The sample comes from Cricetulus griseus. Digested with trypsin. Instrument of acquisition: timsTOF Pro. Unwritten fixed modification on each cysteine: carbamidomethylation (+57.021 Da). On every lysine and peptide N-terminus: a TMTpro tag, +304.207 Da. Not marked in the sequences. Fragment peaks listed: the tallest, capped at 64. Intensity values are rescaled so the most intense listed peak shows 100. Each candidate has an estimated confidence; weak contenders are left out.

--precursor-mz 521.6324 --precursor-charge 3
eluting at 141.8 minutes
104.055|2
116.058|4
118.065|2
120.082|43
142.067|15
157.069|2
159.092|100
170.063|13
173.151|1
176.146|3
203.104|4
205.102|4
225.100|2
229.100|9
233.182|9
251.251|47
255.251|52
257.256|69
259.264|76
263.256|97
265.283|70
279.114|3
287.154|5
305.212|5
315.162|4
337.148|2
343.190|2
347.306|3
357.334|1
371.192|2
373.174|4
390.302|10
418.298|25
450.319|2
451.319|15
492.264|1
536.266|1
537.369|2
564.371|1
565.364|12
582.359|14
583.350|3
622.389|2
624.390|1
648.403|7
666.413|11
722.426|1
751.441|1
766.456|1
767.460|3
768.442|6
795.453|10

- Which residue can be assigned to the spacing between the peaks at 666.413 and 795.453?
  The spacing comes out at 129.040. That corresponds to glutamate (E), residue mass 129.043.

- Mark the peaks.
  451.319 (y1 +K) | 582.359 (y2 +M) | 768.442 (y3 +W) | 418.298 (b1 +I) | 565.364 (b2 +F) | 666.413 (b3 +T) | 795.453 (b4 +E) | 648.403 (b3-H2O) | 390.302 (a1) | 537.369 (a2) | 767.460 (a4) | 120.082 (immonium F) | 159.092 (immonium W) | 305.212 (whole tag)

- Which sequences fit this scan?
  IFTEWMK [99%]